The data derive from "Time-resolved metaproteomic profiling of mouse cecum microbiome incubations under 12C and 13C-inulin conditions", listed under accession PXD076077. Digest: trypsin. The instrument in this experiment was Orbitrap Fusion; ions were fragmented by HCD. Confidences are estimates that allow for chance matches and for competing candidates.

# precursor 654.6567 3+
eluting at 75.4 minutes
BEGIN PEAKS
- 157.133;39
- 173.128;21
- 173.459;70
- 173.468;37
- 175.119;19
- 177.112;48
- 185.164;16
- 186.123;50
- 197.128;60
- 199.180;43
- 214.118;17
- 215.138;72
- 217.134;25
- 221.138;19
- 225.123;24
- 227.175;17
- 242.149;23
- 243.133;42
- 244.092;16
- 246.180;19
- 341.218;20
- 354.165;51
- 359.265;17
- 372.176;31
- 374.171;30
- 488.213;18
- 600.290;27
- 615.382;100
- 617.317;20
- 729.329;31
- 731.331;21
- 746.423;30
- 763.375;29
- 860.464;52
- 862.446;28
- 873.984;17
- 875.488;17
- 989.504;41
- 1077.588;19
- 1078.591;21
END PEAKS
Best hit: EIELEDPFENMGAQLVK
Confidence: 99%
Other possibilities: none
Mods: none
Elemental formula: C86H136N20O30S
Precursor mass error: +1.6 ppm
Measured neutral mass: 1960.948 Da
Peaks accounted for: y(2) at 246.180, y(3) at 359.265, y(6) at 615.382, y(7) at 746.423, y(8) at 860.464, y(9) at 989.504, y(11)^2 at 617.317, b(2) at 243.133, b(3) at 372.176, b(6) at 729.329, b(2)-H2O at 225.123, b(3)-H2O at 354.165, a(2) at 215.138, QL internal at 242.149, EN internal at 244.092, QLV internal at 341.218, PFE internal at 374.171, PFEN internal at 488.213